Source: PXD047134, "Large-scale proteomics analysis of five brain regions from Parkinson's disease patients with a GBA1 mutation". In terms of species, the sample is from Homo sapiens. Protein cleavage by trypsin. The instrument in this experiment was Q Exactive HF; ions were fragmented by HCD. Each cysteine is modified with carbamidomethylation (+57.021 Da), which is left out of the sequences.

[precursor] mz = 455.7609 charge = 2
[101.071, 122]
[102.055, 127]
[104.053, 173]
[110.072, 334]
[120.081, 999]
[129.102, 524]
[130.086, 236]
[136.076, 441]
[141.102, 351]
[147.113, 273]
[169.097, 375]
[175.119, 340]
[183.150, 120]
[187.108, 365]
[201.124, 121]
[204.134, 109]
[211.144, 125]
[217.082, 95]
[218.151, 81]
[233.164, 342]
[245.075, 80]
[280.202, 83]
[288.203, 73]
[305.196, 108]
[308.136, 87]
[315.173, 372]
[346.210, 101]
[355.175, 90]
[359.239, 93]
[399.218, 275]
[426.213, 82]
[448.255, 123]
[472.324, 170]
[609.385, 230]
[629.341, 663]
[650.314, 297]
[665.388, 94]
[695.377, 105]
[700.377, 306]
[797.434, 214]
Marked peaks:
y1+ +K 147.11
y2+ +G 204.13
y4+ +AA 346.21
y6+ +PW 629.34
y6++ 315.17
y7+ +A 700.38
y8+ +P 797.43
y8++ 399.22
b2+ +IP 211.14
y1-H2O+ 129.10
y1-NH3+ 130.09
y2-NH3+ 187.11
a2+ 183.15
APW internal 355.18
APWA internal 426.21
Suggested sequence: IPAPWAAGK (99%)
Modified residues: none
Elemental formula: C44H67N11O10
Precursor mass error: +0.0 ppm
Bonds covered: 6 of 8
Protein match: Probable E3 ubiquitin-protein ligase HECTD4 (HECTD4, Q9Y4D8)
Position in protein: 627-635
Protein's organism: Homo sapiens
Measured neutral mass: 909.507 Da
Order taken from the database: P4-W5